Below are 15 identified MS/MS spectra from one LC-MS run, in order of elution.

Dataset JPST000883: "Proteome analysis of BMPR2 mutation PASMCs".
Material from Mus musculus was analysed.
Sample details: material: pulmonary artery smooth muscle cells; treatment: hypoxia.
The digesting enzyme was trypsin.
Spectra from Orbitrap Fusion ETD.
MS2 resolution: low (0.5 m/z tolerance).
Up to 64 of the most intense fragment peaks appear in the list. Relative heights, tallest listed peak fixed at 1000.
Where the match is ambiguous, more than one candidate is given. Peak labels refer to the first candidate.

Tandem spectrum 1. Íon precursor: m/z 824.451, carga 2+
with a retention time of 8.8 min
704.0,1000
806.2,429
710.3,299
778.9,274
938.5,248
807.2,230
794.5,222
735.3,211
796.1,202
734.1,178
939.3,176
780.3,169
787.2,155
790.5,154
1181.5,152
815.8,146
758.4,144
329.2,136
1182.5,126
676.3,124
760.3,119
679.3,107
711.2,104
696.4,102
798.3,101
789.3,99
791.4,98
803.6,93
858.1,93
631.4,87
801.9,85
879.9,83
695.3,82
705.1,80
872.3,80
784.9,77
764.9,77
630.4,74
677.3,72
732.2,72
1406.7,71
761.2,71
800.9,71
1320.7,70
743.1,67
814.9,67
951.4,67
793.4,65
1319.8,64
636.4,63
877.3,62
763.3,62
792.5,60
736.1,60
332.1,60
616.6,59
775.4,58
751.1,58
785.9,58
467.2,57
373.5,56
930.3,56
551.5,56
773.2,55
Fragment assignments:
y3	329.2
y10	938.5
y12	1181.5
y14	1406.7
y14²⁺	704.0
y15²⁺	760.3
b4	467.2
b6	710.3
y8-NH3	696.4
b7-H2O	789.3
b6 iso1	711.2
y10 iso1	939.3
y12 iso1	1182.5
First choice: KLPKNEPQNAAGAPGR
Assignment confidence: 0.90
Backbone bonds with an ion: 5 of 15 | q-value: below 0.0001

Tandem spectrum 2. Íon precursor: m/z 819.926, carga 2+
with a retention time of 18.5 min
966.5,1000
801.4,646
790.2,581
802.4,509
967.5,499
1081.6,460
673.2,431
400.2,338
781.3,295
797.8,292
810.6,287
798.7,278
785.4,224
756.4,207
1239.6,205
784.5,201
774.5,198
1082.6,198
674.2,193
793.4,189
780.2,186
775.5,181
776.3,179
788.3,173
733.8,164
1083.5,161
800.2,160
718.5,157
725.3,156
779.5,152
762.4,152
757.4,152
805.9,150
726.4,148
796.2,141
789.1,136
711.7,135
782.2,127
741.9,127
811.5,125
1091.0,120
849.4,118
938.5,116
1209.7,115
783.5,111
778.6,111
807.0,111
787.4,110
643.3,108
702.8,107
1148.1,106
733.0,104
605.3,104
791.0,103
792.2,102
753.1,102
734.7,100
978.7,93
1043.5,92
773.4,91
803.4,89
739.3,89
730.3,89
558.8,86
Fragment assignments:
y3	400.2
y5	643.3
y6	756.4
y8	966.5
y9	1081.6
y10	1209.7
y12²⁺	733.8
b6	673.2
b11	1239.6
b6 iso1	674.2
y8 iso1	967.5
y9 iso1	1082.6
First choice: GDQEKDPLLQDKPR
Assignment confidence: 0.99
Backbone bonds with an ion: 7 of 13 | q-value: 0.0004

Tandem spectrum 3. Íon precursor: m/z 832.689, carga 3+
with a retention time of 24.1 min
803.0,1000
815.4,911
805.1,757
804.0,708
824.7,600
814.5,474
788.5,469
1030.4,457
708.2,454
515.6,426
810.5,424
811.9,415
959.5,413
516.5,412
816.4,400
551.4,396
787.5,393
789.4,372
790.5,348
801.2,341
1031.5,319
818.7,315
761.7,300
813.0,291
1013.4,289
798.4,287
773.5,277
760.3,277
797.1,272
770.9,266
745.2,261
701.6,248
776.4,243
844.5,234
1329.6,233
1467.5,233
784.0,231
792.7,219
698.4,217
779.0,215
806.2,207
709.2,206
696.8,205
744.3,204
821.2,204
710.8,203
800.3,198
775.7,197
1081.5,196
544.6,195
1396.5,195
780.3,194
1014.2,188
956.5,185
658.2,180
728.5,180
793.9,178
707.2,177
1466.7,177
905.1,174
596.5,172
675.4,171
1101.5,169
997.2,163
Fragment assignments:
y8	1030.4
y9	1101.5
y9²⁺	551.4
y12²⁺	744.3
y13²⁺	787.5
b7	760.3
b12²⁺	698.4
b13	1466.7
y6-H2O	801.2
y8-NH3	1013.4
b14-H2O²⁺	773.5
y8 iso1	1031.5
First choice: TAYSYSSYSQQEAPNQNQNC[Carbamidomethyl]R
Assignment confidence: 0.90
Backbone bonds with an ion: 5 of 20 | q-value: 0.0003

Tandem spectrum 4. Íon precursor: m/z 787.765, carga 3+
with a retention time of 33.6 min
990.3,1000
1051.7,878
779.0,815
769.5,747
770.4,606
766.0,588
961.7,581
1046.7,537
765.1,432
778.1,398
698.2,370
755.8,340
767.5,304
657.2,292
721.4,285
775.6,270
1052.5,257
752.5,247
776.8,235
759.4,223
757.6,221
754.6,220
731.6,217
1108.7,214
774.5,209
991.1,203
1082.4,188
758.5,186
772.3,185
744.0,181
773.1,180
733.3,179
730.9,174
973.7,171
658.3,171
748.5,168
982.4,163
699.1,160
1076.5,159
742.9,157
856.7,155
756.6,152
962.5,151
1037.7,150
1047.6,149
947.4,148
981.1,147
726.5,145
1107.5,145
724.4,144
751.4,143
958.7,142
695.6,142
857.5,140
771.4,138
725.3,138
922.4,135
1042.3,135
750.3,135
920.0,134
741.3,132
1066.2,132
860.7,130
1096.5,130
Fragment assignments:
y9	1076.5
y14²⁺	856.7
y17²⁺	990.3
y18²⁺	1046.7
y18³⁺	698.2
b19²⁺	1051.7
y16²⁺ or y8	961.7
First choice: GLVLGPIHKNQKDEINETDLK
Assignment confidence: 0.90
Backbone bonds with an ion: 5 of 20 | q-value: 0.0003

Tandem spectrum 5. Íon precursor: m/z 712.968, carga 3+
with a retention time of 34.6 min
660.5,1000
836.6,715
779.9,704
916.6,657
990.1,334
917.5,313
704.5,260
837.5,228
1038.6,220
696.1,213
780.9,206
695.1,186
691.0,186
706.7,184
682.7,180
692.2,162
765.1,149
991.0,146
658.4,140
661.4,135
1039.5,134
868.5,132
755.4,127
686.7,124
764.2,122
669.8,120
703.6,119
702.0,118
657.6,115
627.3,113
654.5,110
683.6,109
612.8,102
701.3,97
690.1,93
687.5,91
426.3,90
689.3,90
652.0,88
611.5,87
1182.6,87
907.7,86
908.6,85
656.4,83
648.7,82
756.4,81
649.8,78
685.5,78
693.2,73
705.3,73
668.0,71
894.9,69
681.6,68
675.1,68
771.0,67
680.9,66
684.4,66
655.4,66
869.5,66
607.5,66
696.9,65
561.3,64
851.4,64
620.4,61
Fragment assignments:
y6	851.4
y6²⁺	426.3
y9²⁺	607.5
y12²⁺	779.9
y13²⁺	836.6
y14²⁺	916.6
y14³⁺	611.5
y15²⁺	990.1
y15³⁺	660.5
y12-H2O²⁺	771.0
b5-H2O	561.3
b15-H2O²⁺	894.9
First choice: ASFC[Carbamidomethyl]LEDTSC[Carbamidomethyl]DYGYHRR
Assignment confidence: 0.90
Backbone bonds with an ion: 6 of 16 | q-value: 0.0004

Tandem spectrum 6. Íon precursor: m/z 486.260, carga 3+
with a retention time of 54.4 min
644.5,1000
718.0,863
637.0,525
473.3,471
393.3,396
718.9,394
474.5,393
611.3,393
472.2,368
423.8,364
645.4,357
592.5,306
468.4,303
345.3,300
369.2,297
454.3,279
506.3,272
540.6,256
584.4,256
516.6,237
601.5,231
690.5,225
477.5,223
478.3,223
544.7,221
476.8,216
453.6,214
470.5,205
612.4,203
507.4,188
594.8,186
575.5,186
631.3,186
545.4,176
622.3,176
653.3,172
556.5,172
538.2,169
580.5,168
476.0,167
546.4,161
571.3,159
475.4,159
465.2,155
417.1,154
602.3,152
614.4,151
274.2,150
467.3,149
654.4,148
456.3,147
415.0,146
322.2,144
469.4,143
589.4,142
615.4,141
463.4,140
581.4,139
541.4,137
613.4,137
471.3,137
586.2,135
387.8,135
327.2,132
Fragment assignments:
y2	274.2
y3	345.3
y4	473.3
y7²⁺	423.8
y10²⁺	601.5
y11²⁺	637.0
b4	369.2
b6	611.3
b11²⁺	592.5
b6 iso1	612.4
First choice: ALALLEDEEQAVR
Assignment confidence: 0.99
Backbone bonds with an ion: 7 of 12 | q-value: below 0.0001

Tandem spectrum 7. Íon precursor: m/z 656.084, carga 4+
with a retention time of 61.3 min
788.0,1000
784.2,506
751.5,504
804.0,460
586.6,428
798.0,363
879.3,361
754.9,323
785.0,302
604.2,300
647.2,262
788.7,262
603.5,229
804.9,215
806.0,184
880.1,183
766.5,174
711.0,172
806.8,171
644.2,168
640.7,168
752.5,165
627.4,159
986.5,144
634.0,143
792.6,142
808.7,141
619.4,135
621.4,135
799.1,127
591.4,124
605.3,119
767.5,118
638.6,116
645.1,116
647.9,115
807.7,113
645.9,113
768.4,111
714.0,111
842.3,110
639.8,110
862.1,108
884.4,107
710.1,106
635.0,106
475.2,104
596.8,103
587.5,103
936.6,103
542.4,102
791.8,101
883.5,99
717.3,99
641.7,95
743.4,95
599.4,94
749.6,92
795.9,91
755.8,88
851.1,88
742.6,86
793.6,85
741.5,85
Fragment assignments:
y4	475.2
y5	604.2
y7	879.3
y20³⁺	788.0
y5 iso1	605.3
y7 iso1	880.1
First choice: FLPYRDTNLGQPVIQQFEQDGR
Assignment confidence: 0.90
Backbone bonds with an ion: 4 of 21 | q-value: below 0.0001

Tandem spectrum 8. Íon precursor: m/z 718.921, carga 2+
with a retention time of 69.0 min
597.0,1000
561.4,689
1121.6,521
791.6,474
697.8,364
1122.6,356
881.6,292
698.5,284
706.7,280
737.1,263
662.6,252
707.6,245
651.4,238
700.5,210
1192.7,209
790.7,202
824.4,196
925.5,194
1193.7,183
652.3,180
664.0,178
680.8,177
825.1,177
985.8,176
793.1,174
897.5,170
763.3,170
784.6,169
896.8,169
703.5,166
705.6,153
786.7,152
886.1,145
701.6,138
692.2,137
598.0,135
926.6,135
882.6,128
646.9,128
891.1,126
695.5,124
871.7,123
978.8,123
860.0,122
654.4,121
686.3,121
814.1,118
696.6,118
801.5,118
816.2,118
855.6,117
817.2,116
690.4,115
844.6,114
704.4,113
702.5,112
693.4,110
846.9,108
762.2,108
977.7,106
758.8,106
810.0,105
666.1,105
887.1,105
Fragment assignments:
y8	925.5
y10	1121.6
y10²⁺	561.4
y11	1192.7
y11²⁺	597.0
y8 iso1	926.6
y10 iso1	1122.6
y11 iso1	1193.7
First choice: IMAPVYFILGGKK
Assignment confidence: 0.90
Backbone bonds with an ion: 3 of 12 | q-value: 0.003

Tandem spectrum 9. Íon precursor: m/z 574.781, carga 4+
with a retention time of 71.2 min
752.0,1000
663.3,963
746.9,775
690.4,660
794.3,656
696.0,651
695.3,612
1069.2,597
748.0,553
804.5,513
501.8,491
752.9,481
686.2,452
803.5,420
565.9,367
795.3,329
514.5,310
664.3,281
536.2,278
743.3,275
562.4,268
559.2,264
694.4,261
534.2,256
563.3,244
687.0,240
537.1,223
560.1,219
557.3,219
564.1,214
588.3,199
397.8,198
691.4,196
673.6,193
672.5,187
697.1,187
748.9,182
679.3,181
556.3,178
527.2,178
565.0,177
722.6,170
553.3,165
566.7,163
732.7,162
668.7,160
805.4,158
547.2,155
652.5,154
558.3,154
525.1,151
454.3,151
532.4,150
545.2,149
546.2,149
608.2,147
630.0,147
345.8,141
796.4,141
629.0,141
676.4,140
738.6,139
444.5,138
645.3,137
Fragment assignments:
y4	534.2
y5	663.3
y6	794.3
y6²⁺	397.8
y11²⁺	686.2
b12²⁺	695.3
b13²⁺	752.0
y5-H2O	645.3
y5 iso1	664.3
y6 iso1	795.3
First choice: LLEDRVAEFTTNLMEEEEK
Assignment confidence: 0.90
Backbone bonds with an ion: 5 of 18 | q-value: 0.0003

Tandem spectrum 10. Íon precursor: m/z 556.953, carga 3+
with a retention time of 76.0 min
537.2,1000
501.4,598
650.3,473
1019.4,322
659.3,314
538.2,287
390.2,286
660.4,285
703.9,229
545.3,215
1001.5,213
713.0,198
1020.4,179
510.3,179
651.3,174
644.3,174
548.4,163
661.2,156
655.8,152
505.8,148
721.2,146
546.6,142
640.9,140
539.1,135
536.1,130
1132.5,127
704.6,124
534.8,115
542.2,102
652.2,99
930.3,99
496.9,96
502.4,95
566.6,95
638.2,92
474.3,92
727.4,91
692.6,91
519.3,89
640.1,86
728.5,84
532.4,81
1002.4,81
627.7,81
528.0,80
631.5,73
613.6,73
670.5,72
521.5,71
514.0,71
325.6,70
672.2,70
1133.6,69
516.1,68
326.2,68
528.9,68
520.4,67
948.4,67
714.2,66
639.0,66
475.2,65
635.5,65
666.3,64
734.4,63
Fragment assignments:
y3	390.2
y4	537.2
y5	650.3
y5²⁺	325.6
y6	721.2
y9²⁺	505.8
y13²⁺	713.0
b6	659.3
b9	948.4
b10	1019.4
b10²⁺	510.3
b11	1132.5
y9-H2O²⁺	496.9
b5-H2O	542.2
b10-H2O²⁺	501.4
y4 iso1	538.2
y5 iso1	651.3
b10 iso1	1020.4
b11 iso1	1133.6
First choice: MLMALVSDSALFNTR
Assignment confidence: 0.90
Backbone bonds with an ion: 6 of 14 | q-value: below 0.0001

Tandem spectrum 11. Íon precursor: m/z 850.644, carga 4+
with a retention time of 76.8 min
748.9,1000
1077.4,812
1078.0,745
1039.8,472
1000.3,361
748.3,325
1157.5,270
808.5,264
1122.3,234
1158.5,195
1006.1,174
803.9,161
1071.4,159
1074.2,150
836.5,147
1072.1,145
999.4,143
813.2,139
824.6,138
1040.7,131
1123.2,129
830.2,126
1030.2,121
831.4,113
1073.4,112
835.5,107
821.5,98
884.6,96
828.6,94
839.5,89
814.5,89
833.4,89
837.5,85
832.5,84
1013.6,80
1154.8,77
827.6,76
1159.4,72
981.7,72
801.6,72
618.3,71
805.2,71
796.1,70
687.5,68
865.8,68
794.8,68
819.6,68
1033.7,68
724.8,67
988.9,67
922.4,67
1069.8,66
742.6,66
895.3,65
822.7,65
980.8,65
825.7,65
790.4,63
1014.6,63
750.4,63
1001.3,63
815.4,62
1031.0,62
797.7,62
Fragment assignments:
y6	618.3
y7	748.9
y15²⁺	835.5
y20²⁺	1122.3
y20³⁺	748.3
y29³⁺	1077.4
b11	1157.5
b16²⁺	865.8
b11 iso1	1158.5
First choice: AVLTC[Carbamidomethyl]SEHDGSPPSEYSWFKDGISMLTADAK
Assignment confidence: 0.90
Backbone bonds with an ion: 5 of 30 | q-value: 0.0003

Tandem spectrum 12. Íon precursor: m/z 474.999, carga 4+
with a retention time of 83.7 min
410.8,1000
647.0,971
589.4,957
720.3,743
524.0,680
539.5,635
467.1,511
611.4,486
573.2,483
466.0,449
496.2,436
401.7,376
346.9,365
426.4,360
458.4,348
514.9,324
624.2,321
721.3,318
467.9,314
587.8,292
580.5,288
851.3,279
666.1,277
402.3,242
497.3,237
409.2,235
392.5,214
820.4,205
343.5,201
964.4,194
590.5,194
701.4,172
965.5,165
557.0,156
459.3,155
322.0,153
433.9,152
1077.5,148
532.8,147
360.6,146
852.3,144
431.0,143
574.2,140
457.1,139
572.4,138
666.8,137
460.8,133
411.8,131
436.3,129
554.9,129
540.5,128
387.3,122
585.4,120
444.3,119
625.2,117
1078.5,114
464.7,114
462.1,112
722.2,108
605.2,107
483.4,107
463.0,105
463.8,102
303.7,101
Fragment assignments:
y2	322.0
y3	409.2
y4	496.2
y6	624.2
y8	820.4
y8²⁺	410.8
y9²⁺	467.1
y10²⁺	524.0
y11²⁺	589.4
b5	573.2
b6	720.3
b7	851.3
b8	964.4
b9	1077.5
b9²⁺	539.5
b10²⁺	587.8
b12²⁺	666.1
b13²⁺	701.4
b5 iso1	574.2
y6 iso1	625.2
b6 iso1	721.3
b7 iso1	852.3
b9 iso1	1078.5
First choice: LAMQEFMILPVGASSFR
Assignment confidence: 0.99
Backbone bonds with an ion: 11 of 16 | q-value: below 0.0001

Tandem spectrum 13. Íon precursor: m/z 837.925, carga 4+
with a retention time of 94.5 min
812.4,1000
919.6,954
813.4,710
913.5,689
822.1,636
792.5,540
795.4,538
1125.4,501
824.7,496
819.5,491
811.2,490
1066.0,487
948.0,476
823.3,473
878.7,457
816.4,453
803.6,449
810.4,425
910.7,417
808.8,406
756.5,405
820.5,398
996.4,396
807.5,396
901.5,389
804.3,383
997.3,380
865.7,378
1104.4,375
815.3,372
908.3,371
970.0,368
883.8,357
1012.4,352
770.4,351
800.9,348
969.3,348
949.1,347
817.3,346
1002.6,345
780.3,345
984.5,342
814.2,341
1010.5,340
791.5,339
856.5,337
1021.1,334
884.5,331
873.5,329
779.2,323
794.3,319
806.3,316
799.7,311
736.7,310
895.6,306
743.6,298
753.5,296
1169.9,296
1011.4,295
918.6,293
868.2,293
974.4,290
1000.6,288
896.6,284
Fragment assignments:
y6	780.3
y7	895.6
y8	996.4
y16²⁺	919.6
y17²⁺	969.3
b8	812.4
b10	1012.4
b15²⁺	756.5
b17²⁺	865.7
First choice: SSQPEALVSLTNNAVAFAPLQTLTDEEIMMK
Assignment confidence: 0.90
Backbone bonds with an ion: 8 of 30 | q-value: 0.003

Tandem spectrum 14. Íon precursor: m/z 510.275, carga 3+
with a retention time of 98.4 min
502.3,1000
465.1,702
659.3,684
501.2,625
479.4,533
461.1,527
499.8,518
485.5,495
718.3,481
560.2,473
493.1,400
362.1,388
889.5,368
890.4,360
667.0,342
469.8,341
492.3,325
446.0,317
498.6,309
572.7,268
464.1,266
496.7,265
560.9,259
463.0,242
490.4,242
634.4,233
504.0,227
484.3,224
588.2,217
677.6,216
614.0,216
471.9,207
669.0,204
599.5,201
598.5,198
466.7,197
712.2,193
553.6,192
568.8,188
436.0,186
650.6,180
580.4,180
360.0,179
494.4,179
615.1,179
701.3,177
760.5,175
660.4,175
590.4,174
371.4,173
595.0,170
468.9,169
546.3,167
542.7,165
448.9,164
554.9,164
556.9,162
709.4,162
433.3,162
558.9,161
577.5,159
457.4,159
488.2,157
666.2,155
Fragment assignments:
y5	446.0
b4	433.3
b5	546.3
b12²⁺	634.4
First choice: SSEELPVDIILASVG
Assignment confidence: 0.90
Backbone bonds with an ion: 4 of 14 | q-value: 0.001

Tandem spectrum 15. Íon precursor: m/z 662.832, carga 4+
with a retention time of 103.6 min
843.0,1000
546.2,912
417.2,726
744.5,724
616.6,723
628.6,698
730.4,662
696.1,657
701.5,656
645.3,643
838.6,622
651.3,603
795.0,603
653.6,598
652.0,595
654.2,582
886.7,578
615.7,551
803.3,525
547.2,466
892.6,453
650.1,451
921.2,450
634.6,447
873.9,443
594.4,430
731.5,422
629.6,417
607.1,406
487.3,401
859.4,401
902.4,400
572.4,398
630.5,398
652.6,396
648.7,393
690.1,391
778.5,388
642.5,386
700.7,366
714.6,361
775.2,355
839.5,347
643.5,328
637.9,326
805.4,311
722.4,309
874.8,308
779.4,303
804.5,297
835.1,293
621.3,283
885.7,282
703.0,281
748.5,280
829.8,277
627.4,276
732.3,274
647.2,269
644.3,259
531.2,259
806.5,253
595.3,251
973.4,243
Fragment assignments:
y4	417.2
y5	546.2
y7	730.4
y8	859.4
y15²⁺	744.5
y16²⁺	795.0
y17²⁺	838.6
y18²⁺	873.9
b8	803.3
b9	902.4
b10	973.4
b15²⁺	696.1
b8 iso1	804.5
First choice: PSVLGSMMVASTSAAASLQEALENAGR
Assignment confidence: 0.90
Backbone bonds with an ion: 10 of 26 | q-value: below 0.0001